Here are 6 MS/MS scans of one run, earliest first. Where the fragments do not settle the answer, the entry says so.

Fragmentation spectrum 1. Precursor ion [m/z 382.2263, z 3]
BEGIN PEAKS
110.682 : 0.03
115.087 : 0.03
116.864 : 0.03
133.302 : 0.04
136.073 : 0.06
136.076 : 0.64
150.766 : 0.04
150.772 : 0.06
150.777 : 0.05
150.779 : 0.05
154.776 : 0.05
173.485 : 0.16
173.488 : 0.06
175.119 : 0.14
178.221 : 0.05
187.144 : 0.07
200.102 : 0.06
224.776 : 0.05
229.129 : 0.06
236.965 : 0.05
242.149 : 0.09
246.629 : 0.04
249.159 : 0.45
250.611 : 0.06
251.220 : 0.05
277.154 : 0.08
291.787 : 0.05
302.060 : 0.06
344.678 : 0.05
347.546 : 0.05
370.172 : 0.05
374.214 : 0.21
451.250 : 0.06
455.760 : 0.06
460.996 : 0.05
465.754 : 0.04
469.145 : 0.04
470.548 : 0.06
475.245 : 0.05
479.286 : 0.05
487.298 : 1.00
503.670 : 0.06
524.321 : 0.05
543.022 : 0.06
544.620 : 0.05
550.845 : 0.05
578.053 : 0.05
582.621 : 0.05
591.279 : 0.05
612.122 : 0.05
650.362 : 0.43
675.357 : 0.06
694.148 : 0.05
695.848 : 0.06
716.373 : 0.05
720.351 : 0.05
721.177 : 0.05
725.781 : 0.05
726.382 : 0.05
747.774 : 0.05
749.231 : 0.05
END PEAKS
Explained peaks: no ion series assigned
Top candidate: no peptide assigned

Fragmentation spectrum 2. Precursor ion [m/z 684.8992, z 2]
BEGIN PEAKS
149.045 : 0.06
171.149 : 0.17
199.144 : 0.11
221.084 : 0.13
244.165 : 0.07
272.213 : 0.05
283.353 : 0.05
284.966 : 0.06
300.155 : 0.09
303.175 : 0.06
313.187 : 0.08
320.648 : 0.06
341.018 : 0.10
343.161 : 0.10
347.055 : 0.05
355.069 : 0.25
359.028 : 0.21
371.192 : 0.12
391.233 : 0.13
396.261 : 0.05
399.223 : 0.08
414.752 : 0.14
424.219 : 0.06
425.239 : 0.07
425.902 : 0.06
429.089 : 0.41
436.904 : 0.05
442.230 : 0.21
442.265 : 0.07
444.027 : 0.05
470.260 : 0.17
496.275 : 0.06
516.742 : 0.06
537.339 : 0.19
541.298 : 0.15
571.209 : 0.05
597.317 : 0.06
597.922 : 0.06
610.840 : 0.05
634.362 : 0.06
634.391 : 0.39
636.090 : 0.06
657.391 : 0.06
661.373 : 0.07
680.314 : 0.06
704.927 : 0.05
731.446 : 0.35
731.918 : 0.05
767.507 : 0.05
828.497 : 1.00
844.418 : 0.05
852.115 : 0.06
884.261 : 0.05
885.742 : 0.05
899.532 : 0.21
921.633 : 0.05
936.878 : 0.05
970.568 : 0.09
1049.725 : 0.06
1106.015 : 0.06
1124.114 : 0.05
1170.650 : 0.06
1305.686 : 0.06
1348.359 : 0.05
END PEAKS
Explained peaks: no ion series assigned
Top candidate: unknown

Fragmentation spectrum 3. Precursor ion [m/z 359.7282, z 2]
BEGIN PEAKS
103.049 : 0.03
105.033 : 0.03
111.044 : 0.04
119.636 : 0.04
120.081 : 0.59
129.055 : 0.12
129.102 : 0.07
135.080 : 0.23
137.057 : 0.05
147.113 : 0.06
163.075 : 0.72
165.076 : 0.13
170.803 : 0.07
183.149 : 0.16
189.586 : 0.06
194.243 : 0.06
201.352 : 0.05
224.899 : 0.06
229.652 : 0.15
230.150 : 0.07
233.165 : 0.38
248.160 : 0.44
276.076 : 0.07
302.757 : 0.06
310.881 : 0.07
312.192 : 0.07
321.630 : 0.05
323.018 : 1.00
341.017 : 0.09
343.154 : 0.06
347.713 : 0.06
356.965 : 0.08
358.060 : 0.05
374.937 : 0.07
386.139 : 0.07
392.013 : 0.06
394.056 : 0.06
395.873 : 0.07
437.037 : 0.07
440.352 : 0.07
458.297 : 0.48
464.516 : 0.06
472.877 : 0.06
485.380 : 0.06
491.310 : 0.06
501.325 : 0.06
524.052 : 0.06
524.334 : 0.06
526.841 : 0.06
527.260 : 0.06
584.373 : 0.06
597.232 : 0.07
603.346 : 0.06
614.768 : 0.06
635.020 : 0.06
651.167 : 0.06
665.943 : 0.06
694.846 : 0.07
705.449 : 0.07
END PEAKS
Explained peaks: no ion series assigned
Top candidate: none found

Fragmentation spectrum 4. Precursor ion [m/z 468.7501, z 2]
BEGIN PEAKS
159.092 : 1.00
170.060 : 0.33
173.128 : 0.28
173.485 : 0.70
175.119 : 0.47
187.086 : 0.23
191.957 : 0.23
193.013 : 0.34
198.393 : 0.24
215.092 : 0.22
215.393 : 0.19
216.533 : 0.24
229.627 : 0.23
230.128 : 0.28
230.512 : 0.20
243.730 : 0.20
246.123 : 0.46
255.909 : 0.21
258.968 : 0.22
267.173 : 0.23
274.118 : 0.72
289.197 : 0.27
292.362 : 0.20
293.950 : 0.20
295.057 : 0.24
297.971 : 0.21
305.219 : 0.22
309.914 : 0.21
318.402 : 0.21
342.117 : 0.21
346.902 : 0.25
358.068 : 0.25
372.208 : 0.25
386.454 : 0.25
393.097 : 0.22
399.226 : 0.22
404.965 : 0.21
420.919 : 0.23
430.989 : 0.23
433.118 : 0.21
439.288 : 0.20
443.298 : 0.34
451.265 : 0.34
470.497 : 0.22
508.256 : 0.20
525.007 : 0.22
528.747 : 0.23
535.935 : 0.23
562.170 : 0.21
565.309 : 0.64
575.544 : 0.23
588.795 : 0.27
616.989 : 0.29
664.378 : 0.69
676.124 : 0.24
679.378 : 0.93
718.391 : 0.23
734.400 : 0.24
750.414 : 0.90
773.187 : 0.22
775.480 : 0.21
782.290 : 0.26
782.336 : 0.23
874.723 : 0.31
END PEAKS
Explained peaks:
| m/z | ion |
|---|---|
| 159.092 | imm W |
| 175.119 | y1 |
| 230.128 | a2 |
| 451.265 | y3 |
| 679.378 | y5 |
| 750.414 | y6 |
Top candidate: WAEVYLR (confidence 0.70)

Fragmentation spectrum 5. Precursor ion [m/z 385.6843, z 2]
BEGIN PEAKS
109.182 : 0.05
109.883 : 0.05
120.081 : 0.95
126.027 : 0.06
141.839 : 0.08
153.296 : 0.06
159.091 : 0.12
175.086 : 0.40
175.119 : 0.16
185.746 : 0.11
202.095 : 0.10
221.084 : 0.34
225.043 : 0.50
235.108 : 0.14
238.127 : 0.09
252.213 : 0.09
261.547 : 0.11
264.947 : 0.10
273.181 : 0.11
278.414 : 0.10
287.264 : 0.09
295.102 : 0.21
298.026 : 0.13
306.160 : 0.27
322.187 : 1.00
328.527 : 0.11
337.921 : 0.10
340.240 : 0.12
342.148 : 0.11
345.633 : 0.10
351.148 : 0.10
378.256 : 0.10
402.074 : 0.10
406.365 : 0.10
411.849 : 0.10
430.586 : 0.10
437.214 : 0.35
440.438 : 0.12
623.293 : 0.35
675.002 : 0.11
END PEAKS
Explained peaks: no ion series assigned
Top candidate: unassigned

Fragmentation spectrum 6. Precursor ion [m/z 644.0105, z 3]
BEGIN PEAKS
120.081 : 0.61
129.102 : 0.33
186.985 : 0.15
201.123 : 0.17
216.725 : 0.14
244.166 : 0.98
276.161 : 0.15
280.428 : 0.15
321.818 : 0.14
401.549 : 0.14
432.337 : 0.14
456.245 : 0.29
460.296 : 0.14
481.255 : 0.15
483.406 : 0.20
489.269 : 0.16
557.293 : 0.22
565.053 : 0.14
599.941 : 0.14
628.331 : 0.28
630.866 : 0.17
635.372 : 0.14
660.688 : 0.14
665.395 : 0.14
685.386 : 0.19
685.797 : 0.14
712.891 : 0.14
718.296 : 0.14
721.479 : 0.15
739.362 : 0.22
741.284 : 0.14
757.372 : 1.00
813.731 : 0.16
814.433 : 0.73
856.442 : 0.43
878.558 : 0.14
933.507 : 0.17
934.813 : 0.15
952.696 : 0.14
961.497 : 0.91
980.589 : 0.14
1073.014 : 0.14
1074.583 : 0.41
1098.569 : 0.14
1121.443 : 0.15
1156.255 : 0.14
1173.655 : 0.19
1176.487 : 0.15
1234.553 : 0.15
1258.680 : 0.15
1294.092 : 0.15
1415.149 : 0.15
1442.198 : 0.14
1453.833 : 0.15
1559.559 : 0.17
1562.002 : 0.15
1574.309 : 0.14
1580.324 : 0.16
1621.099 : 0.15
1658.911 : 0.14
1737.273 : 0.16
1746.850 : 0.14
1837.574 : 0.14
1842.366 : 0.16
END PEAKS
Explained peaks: no ion series assigned
Top candidate: no peptide assigned

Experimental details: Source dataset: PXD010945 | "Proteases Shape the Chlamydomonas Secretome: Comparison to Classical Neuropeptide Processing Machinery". The specimen is from Chlamydomonas reinhardtii. Sample conditions: material: soluble secretome of mating gametes; extract: SDS-PAGE gel slice, tryptic digest. Cleaved with trypsin. Mass spectrometer: Orbitrap Fusion.